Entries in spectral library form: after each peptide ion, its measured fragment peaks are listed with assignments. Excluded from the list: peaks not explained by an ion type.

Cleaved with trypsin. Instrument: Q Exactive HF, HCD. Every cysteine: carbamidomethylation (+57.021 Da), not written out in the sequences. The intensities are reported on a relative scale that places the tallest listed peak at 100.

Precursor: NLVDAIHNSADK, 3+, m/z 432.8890
129.10 ... 100.0% y_1-H2O
130.09 ... 36.4% y_1-NH3
147.11 ... 49.5% y_1
200.14 ... 92.7% a_2
228.14 ... 19.0% b_2
286.14 ... 24.0% VDA internal
336.16 ... 29.3% y_6 2+
392.70 ... 22.0% y_7 2+
428.22 ... 20.6% y_8 2+
485.73 ... 51.2% y_9 2+
534.25 ... 30.1% y_5
535.26 ... 28.2% y_10 2+
671.31 ... 51.8% y_6
Probability correct: 0.99

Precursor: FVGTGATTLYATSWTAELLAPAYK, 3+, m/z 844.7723
120.08 ... 62.4% imm(F)
129.10 ... 22.3% y_1-H2O
130.08 ... 9.4% y_1-NH3
136.08 ... 56.8% imm(Y)
141.10 ... 8.2% AP-CO internal
145.10 ... 6.9% AT-CO internal
147.11 ... 21.3% y_1
159.09 ... 75.7% imm(W)
169.10 ... 16.2% AP internal
173.09 ... 10.9% AT internal
219.15 ... 36.7% a_2
240.14 ... 7.0% APA internal
247.14 ... 17.2% b_2
302.14 ... 7.6% TAE internal
310.18 ... 23.1% y_2
332.16 ... 11.3% PAY internal
381.21 ... 8.1% y_3
478.27 ... 100.0% y_4
549.30 ... 44.9% y_5
662.39 ... 29.4% y_6
717.36 ... 8.1% b_8-H2O
775.48 ... 20.5% y_7
830.44 ... 15.0% b_9-H2O
848.45 ... 12.4% b_9
904.52 ... 22.7% y_8
975.55 ... 28.7% y_9
993.51 ... 8.0% b_10-H2O
1011.52 ... 7.1% b_10
1076.60 ... 23.0% y_10
1252.62 ... 7.8% b_13-H2O
1262.68 ... 8.2% y_11
Probability correct: 0.99

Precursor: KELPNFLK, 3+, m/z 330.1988
120.08 ... 66.7% imm(F)
129.10 ... 100.0% y_1-H2O
130.09 ... 42.0% y_1-NH3
147.11 ... 60.6% y_1
204.14 ... 5.5% y_3 2+
212.10 ... 17.8% PN internal
234.12 ... 6.8% NF-CO internal
240.13 ... 45.5% b_2-H2O
241.11 ... 11.1% b_2-NH3
242.19 ... 7.3% y_2-H2O
258.14 ... 15.9% b_2
260.20 ... 30.0% y_2
262.12 ... 7.1% NF internal
301.17 ... 15.2% y_5-NH3 2+
309.68 ... 5.0% y_5 2+
343.23 ... 7.5% a_3
353.22 ... 22.0% b_3-H2O
354.20 ... 16.9% b_3-NH3
359.17 ... 5.7% PNF internal
371.23 ... 64.6% b_3
407.26 ... 17.1% y_3
468.28 ... 10.7% b_4
504.28 ... 32.6% y_4-NH3
521.31 ... 8.9% y_4
582.33 ... 5.7% b_5
601.33 ... 25.3% y_5-NH3
Probability correct: 0.99

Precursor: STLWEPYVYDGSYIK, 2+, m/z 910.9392
129.10 ... 23.7% y_1-H2O
130.09 ... 6.7% y_1-NH3
136.08 ... 41.6% imm(Y)
147.11 ... 16.8% y_1
159.09 ... 83.0% imm(W)
171.08 ... 9.8% b_2-H2O
189.09 ... 13.5% b_2
233.13 ... 9.6% PY-CO internal
261.12 ... 13.6% PY internal
272.18 ... 10.6% LW-CO internal
284.16 ... 43.2% b_3-H2O
300.17 ... 15.8% LW internal
302.17 ... 11.1% b_3
316.13 ... 13.5% WE internal
360.19 ... 9.3% PYV internal
429.21 ... 8.2% LWE internal
488.25 ... 15.0% b_4
567.31 ... 26.1% y_5
617.29 ... 14.8% b_5
682.34 ... 14.8% y_6
845.40 ... 27.5% y_7
944.47 ... 16.0% y_8
1107.53 ... 9.0% y_9
1204.59 ... 100.0% y_10
1315.62 ... 9.9% y_11-H2O
1333.63 ... 21.5% y_11
1519.71 ... 9.0% y_12
1520.71 ... 9.4% y_12 M+1
Probability correct: 0.99